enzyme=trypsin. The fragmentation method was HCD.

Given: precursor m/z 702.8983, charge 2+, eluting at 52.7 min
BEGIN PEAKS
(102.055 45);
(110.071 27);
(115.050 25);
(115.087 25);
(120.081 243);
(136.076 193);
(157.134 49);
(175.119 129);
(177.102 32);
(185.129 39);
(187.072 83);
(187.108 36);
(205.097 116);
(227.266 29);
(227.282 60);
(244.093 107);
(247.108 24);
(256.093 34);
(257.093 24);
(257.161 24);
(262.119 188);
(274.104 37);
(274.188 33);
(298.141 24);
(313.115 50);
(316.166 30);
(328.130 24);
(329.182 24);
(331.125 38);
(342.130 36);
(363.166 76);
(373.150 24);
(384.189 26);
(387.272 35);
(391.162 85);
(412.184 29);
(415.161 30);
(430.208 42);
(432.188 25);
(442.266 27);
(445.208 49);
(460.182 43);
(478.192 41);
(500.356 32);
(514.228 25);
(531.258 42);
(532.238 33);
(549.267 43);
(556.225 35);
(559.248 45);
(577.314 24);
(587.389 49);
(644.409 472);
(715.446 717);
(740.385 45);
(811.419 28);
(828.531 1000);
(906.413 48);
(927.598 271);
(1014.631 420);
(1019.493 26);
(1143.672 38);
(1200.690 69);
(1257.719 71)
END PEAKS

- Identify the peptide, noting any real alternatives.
  FGGESVLAGSIIVR
Confidence: confident, 99%

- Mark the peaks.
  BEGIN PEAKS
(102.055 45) [imm E];
(110.071 27) [n/a];
(115.050 25) [int. GG];
(115.087 25) [n/a];
(120.081 243) [imm F];
(136.076 193) [n/a];
(157.134 49) [int. LA-CO];
(175.119 129) [y1];
(177.102 32) [a2];
(185.129 39) [int. LA];
(187.072 83) [int. GE];
(187.108 36) [int. SV];
(205.097 116) [b2];
(227.266 29) [n/a];
(227.282 60) [n/a];
(244.093 107) [int. GGE];
(247.108 24) [n/a];
(256.093 34) [int. GES-H2O];
(257.093 24) [n/a];
(257.161 24) [y2-NH3];
(262.119 188) [b3];
(274.104 37) [int. GES];
(274.188 33) [y2];
(298.141 24) [n/a];
(313.115 50) [n/a];
(316.166 30) [n/a];
(328.130 24) [n/a];
(329.182 24) [int. LAGS];
(331.125 38) [int. GGES];
(342.130 36) [n/a];
(363.166 76) [a4];
(373.150 24) [b4-H2O];
(384.189 26) [n/a];
(387.272 35) [y3];
(391.162 85) [b4];
(412.184 29) [n/a];
(415.161 30) [n/a];
(430.208 42) [n/a];
(432.188 25) [n/a];
(442.266 27) [n/a];
(445.208 49) [n/a];
(460.182 43) [b5-H2O];
(478.192 41) [b5];
(500.356 32) [y4];
(514.228 25) [n/a];
(531.258 42) [n/a];
(532.238 33) [n/a];
(549.267 43) [n/a];
(556.225 35) [n/a];
(559.248 45) [b6-H2O];
(577.314 24) [n/a];
(587.389 49) [y5];
(644.409 472) [y6];
(715.446 717) [y7];
(740.385 45) [n/a];
(811.419 28) [n/a];
(828.531 1000) [y8];
(906.413 48) [n/a];
(927.598 271) [y9];
(1014.631 420) [y10];
(1019.493 26) [n/a];
(1143.672 38) [y11];
(1200.690 69) [y12];
(1257.719 71) [y13]
END PEAKS

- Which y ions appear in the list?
  y1, y2, y3, y4, y5, y6, y7, y8, y9, y10, y11, y12 and y13.

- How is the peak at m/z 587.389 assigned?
  Identity of m/z 587.389: y5 - the last 5 residues (SIIVR), charge 1+.

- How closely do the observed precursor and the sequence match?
  +3.4 ppm, based on a calculated m/z of 702.8959.

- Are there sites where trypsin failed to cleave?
  No missed cleavages.